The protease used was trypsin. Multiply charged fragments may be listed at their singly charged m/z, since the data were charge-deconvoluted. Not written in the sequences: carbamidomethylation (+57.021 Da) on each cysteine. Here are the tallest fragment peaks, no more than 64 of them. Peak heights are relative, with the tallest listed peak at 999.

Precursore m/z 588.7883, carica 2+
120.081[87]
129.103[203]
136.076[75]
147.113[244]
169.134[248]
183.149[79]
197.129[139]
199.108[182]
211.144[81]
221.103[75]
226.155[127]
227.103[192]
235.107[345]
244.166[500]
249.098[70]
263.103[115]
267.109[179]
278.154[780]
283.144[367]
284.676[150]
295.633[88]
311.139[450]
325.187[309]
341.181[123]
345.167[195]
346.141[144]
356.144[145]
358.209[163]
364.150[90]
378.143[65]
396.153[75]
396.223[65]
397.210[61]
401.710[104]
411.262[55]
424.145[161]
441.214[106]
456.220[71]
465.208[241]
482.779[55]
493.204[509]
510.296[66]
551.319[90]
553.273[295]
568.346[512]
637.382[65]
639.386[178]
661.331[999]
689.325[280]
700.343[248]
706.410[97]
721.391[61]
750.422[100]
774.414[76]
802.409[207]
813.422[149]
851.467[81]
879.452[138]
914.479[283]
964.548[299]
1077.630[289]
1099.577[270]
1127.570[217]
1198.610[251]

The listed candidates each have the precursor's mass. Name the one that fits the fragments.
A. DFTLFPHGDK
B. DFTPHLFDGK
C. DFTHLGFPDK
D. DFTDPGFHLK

The answer is A, DFTLFPHGDK. Compare the matched b and y ions: 8 for A, 5 for B, 5 for C and 5 for D.

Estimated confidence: 99%
Fragment assignments:
mz,ion
235.11,a2
553.27,y5
914.48,y8
700.34,y6
147.11,y1
129.10,y1-H2O
813.42,y7
346.14,b3-H2O
263.10,b2
364.15,b3
120.08,immonium F
456.22,y4